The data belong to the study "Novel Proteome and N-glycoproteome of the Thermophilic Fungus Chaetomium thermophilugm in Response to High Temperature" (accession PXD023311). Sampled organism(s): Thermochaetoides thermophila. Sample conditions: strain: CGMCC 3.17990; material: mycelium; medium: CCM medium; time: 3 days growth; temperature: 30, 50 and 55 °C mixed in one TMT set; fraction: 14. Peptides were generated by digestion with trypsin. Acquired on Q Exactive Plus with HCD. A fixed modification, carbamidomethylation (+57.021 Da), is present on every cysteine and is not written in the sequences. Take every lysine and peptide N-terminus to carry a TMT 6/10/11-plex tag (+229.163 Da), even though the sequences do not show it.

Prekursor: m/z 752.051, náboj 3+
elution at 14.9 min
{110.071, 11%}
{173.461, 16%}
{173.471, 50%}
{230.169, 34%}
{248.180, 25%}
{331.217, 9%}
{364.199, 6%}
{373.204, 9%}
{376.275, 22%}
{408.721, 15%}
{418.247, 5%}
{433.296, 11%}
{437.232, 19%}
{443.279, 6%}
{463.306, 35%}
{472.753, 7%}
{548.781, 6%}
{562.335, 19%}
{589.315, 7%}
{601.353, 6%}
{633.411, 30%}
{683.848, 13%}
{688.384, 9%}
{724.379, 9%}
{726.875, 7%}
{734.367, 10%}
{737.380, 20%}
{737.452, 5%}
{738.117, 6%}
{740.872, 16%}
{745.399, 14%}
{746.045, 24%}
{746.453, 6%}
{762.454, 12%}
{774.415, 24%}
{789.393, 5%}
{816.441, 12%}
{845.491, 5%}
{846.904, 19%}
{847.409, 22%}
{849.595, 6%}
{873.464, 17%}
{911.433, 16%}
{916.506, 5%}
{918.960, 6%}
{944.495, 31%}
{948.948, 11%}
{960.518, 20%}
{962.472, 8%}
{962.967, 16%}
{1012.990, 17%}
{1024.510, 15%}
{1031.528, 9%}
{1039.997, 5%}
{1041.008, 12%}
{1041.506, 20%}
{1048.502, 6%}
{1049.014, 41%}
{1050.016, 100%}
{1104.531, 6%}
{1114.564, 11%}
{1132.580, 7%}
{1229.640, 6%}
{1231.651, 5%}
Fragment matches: nothing assigned
Proposed peptide: no peptide assigned
Neutral mass: 2253.131 Da